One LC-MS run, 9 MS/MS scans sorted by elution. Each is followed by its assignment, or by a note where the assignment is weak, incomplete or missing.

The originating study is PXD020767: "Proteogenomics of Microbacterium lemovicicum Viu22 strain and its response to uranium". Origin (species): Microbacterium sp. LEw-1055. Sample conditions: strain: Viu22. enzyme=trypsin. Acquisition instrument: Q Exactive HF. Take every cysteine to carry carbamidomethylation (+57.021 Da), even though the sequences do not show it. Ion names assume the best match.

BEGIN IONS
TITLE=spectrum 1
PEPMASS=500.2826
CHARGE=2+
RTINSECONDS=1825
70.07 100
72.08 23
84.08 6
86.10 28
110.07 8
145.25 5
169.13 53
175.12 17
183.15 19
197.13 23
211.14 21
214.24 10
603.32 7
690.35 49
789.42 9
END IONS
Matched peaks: [(70.07, "imm(P)"), (169.13, "PV-CO internal"), (690.35, "y7"), (86.10, "imm(L/I)"), (197.13, "PV internal"), (72.08, "imm(V)"), (211.14, "b2"), (183.15, "a2"), (175.12, "y1"), (789.42, "y8"), (603.32, "y6")]
Possible identities:
- LPVSSGGVQR 90%
PTMs: none
Measured neutral mass: 998.551 Da

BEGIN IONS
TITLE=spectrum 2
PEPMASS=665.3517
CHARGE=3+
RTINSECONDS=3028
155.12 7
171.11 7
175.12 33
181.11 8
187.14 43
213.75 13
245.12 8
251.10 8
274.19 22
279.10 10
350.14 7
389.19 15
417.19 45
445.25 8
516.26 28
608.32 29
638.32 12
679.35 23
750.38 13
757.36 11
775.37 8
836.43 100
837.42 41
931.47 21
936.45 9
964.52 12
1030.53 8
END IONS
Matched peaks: [(836.43, "y8"), (417.19, "b4"), (175.12, "y1"), (516.26, "b5"), (931.47, "b10"), (389.19, "a4"), (964.52, "y9"), (638.32, "y6"), (757.36, "b8-H2O"), (1030.53, "b11"), (245.12, "y2-NH3"), (775.37, "b8")]
Possible identities:
- [Gln->pyro-Glu]-QPAHVTGTVGVKPTYGGVSR 90%
PTMs: cyclisation to pyroglutamate on the N-terminus
Measured neutral mass: 1993.033 Da

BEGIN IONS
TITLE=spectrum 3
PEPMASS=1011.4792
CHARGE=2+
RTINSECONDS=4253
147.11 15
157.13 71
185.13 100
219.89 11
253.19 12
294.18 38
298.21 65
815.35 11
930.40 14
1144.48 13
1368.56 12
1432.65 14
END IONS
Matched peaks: [(185.13, "b2"), (157.13, "a2"), (298.21, "b3"), (294.18, "y2"), (147.11, "y1"), (930.40, "y8"), (1144.48, "y10"), (1368.56, "y12"), (815.35, "y7")]
Possible identities:
- AILLDGASHDVDSSEM[Oxidation]AFK 90%
PTMs: oxidation on M16
Measured neutral mass: 2020.944 Da

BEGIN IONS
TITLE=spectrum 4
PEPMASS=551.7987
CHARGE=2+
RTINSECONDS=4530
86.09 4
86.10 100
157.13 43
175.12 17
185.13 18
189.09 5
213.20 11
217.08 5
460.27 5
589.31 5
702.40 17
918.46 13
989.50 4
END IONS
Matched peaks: [(86.10, "imm(L/I)"), (157.13, "a2"), (185.13, "b2"), (175.12, "y1"), (702.40, "y5"), (918.46, "y7"), (589.31, "y4"), (189.09, "SE-CO internal"), (460.27, "y3"), (217.08, "SE internal"), (989.50, "y8")]
Possible identities:
- LASELEWVR 99%
PTMs: none
Measured neutral mass: 1101.583 Da

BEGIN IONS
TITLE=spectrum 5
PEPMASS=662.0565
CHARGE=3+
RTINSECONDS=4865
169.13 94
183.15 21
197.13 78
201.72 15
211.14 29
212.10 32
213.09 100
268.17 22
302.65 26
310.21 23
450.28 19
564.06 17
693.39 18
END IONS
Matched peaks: [(169.13, "a2"), (197.13, "b2"), (212.10, "PN internal"), (268.17, "PVA internal"), (450.28, "y3"), (693.39, "y5")]
Possible identities:
- VPVAIAPNLTTTLKDFKR 60%
- something unlisted 40%
Measured neutral mass: 1983.148 Da

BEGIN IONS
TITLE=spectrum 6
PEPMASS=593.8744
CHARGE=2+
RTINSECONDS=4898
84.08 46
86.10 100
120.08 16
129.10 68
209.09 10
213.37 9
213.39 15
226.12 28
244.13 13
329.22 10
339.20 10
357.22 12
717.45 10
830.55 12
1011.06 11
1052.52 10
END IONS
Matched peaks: [(86.10, "imm(L/I)"), (129.10, "y1-H2O"), (84.08, "imm(K-NH3)"), (226.12, "b2-H2O"), (244.13, "b2"), (830.55, "y8"), (357.22, "b3"), (717.45, "y7"), (329.22, "a3"), (339.20, "b3-H2O")]
Possible identities:
- DKLISLGLSLK 90%
PTMs: none
Measured neutral mass: 1185.734 Da

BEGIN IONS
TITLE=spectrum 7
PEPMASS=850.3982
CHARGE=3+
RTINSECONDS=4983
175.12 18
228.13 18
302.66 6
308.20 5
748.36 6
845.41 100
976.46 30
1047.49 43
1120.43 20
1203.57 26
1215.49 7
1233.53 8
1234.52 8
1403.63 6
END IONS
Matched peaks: [(845.41, "y7"), (1047.49, "y9"), (976.46, "y8"), (1203.57, "y11"), (228.13, "GGI internal"), (175.12, "y1"), (1233.53, "b14"), (748.36, "y6"), (1403.63, "b16")]
Possible identities:
- SGGSTDATEEAGGIIGVAMPTQQSER 90%
PTMs: none
Measured neutral mass: 2548.173 Da

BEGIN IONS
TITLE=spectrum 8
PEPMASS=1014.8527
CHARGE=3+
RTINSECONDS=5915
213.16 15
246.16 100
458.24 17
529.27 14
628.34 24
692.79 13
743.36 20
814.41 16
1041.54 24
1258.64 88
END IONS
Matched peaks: [(246.16, "y2"), (1258.64, "y12"), (1041.54, "b11"), (628.34, "y6"), (743.36, "y7"), (458.24, "y4"), (814.41, "y8"), (213.16, "b2"), (529.27, "y5")]
Possible identities:
- LVAGGGRPEGFPTGNFVQPTVFADVAPDAR 90%
PTMs: none
Measured neutral mass: 3041.536 Da

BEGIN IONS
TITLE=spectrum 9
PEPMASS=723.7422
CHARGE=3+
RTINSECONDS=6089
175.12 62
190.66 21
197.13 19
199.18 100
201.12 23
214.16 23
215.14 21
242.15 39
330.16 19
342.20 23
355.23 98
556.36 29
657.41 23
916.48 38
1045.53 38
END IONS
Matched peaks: [(199.18, "a2"), (355.23, "b3"), (175.12, "y1"), (242.15, "IQ internal"), (1045.53, "y10"), (916.48, "y9"), (556.36, "y5"), (342.20, "LID internal"), (214.16, "IQ-CO internal"), (657.41, "y6"), (215.14, "LT internal"), (197.13, "LT-H2O internal")]
Possible identities:
- IIQLIDLTTLEGSDTPGKVR 90%
PTMs: none
Measured neutral mass: 2168.205 Da